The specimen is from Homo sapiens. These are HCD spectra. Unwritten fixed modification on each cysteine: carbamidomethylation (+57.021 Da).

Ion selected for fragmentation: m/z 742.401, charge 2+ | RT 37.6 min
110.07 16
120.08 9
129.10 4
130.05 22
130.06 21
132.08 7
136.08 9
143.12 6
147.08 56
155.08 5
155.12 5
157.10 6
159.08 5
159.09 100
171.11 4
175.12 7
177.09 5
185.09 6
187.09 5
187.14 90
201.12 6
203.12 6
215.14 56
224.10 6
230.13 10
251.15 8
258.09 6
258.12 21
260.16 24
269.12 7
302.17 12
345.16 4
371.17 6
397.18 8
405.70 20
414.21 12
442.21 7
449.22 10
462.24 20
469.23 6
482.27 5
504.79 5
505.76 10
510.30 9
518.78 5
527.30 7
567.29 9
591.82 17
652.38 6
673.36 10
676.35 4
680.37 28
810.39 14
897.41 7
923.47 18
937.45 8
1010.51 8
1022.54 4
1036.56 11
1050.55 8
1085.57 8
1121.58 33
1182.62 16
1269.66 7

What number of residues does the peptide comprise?
13 amino acid residues.

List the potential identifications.
TLSPGNQLYHLIQ (99%)

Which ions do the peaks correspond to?
  110.07 H immonium
  130.05 y_1-NH3
  136.08 Y immonium
  147.08 y_1
  187.14 a_2
  215.14 b_2
  260.16 y_2
  269.12 internal-PGN
  302.17 b_3
  397.18 internal-PGNQ
  414.21 internal-LYH
  510.30 y_4
  527.30 internal-LYHL
  591.82 y_10^2
  1085.57 y_9
  1182.62 y_10
  1269.66 y_11

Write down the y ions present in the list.
y1, y2, y4, y9, y10 and y11.

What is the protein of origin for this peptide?
Peptidoglycan recognition protein 1 (PGLYRP1, O75594), residues 176 to 188.